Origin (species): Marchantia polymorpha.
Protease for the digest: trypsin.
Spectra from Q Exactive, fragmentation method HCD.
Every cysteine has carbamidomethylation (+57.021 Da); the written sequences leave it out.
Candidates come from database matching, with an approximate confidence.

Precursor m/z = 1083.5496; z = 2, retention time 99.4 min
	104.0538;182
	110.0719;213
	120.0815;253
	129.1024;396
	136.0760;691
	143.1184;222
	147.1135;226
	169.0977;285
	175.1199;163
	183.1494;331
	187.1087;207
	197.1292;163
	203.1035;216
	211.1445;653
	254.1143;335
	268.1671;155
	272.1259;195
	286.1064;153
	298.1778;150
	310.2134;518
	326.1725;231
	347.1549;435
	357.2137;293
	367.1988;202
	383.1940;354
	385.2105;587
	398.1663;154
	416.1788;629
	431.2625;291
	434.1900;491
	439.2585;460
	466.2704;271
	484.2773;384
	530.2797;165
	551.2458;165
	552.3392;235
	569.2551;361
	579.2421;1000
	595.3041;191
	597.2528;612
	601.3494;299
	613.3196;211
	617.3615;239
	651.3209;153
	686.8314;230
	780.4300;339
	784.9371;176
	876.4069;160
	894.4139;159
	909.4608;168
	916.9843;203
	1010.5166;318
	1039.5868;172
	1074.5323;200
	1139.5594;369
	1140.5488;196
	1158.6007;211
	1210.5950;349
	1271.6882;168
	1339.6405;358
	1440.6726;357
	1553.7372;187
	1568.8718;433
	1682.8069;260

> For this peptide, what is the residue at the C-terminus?
K = lysine.

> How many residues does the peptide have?
The peptide is 20 residues long.

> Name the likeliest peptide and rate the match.
SSPLVELTEAETEYSVNAVK
Confidence: 99%

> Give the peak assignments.
129.10  y1-H2O
136.08  immonium Y
147.11  y1
254.11  b3-H2O
272.13  b3
298.18  internal-SPL
310.21  internal-PLV
357.21  a4
367.20  b4-H2O
385.21  b4
431.26  y4
439.26  internal-PLVE
466.27  b5-H2O
484.28  b5
552.34  internal-PLVEL
595.30  b6-H2O
613.32  b6
617.36  y6
780.43  y7
909.46  y8
1010.52  y9
1074.53  parent-H2O^2+
1139.56  y10
1210.60  y11
1339.64  y12
1440.67  y13
1682.81  y15

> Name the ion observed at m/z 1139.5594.
The ion y10 accounts for m/z 1139.5594: the last 10 residues (ETEYSVNAVK), charge 1+.

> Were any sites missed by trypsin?
Missed cleavages: none.

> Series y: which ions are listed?
y1, y4, y6, y7, y8, y9, y10, y11, y12, y13 and y15.